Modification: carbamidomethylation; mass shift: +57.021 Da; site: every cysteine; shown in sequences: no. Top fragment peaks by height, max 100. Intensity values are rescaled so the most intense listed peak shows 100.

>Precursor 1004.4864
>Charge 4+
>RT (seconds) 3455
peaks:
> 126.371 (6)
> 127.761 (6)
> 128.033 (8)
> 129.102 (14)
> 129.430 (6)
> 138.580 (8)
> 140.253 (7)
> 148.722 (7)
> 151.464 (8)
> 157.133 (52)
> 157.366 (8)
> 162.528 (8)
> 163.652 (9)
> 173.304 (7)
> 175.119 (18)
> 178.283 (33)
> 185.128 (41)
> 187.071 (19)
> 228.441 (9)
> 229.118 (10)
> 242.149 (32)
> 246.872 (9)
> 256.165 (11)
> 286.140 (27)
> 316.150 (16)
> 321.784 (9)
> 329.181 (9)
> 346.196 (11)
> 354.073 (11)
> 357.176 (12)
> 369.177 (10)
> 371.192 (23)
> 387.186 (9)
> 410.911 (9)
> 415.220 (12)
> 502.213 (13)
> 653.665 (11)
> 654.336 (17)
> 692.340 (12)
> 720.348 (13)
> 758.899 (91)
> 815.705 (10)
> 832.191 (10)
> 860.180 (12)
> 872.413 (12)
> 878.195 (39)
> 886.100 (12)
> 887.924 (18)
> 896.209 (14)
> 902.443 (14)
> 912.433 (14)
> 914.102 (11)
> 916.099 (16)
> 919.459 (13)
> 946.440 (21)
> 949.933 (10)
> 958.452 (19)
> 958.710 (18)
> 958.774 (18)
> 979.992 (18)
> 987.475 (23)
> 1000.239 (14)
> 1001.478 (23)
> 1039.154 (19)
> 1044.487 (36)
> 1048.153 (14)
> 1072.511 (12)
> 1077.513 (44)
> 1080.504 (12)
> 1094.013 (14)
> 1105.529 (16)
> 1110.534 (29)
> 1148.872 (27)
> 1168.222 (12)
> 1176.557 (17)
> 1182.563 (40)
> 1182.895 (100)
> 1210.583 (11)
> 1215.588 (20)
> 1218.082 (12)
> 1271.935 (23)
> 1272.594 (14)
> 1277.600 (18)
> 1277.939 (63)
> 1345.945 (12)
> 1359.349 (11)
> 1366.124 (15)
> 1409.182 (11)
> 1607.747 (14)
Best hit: AIGEVTDVVEKEMYTFEDRNGDSLTLRPEGTAGCVR (confidence 90%)
Modified residues: only the fixed ones | Explained intensity: 53% | Cleavages seen: 15 of 35 | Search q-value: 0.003 | Measured neutral mass: 4013.916 Da | Order not fixed by the main ion series: A1-I2, E12-D18, R19-D22, S23-R27, P28-E29, G30-V35
Annotation: 175.119 = y1, 720.348 = y7, 946.440 = y9, 758.899 = y14^2+, 979.992 = y18^2+, 653.665 = y18^3+, 958.774 = y25^3+, 1001.478 = y26^3+, 1044.487 = y27^3+, 1077.513 = y28^3+, 1110.534 = y29^3+, 1148.872 = y30^3+, 1182.563 = y31^3+, 1215.588 = y32^3+, 1277.600 = y34^3+, 958.452 = y34^4+, 185.128 = b2, 242.149 = b3, 371.192 = b4, 692.340 = b13-18^2+, 157.133 = a2, 286.140 = internal GEV, 316.150 = internal VTD, 369.177 = internal EKE-18, 387.186 = internal EKE, 415.220 = internal VTDV, 958.710 = y34^4+ 13C, 1182.895 = y31^3+ 13C, 1277.939 = y34^3+ 13C

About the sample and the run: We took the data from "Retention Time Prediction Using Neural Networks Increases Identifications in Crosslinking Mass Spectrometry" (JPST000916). Derived from Escherichia coli. The study develops a neural network (xiRT) to predict chromatographic retention times of crosslinked peptides and uses them to rescore crosslink identifications. Data come from a DSS-crosslinked E. coli lysate separated by SEC, SCX, hSAX and reversed-phase chromatography, and from a crosslinked Fanconi anaemia monoubiquitin ligase complex separated by SCX and reversed phase. Experimental condition: material: Fanconi anaemia monoubiquitin ligase complex; extract: SCX fractionation; fraction: SCX 25 to 28. The peptides result from digestion with trypsin. Data were collected on Q Exactive.